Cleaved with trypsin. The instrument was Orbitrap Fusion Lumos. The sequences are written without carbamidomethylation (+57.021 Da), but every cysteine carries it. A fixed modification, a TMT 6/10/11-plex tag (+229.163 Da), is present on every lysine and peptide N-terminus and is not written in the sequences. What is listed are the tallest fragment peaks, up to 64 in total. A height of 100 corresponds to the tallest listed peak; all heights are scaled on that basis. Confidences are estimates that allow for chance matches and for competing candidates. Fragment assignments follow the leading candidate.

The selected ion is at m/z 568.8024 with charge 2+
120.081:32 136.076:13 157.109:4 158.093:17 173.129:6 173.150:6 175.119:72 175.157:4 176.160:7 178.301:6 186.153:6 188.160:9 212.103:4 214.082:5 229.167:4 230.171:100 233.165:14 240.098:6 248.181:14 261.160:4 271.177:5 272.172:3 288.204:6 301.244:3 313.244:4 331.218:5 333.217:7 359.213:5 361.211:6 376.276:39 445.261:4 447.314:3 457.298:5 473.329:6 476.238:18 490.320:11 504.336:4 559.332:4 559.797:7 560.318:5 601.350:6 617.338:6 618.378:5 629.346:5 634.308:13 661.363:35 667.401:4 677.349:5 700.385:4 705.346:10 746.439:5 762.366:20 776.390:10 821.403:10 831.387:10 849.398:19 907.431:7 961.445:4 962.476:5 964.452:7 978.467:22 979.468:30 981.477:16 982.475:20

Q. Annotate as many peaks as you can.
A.
* 175.12 = y1
* 288.20 = y2
* 560.32 = y6
* 661.36 = y7
* 776.39 = y8
* 361.21 = b1
* 476.24 = b2
* 634.31 = b4
* 705.35 = b5
* 762.37 = b6
* 849.40 = b7
* 962.48 = b8
* 157.11 = y1-H2O
* 158.09 = y1-NH3
* 271.18 = y2-NH3
* 831.39 = b7-H2O
* 333.22 = a1
* 677.35 = a5
* 821.40 = a7
* 559.80 = p-H2O^2+
* 230.17 = tag ion

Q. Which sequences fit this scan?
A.
1. MDTGAGSIR | 0.99

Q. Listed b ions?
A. b1, b2, b4, b5, b6, b7 and b8.

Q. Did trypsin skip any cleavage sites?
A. No site was missed.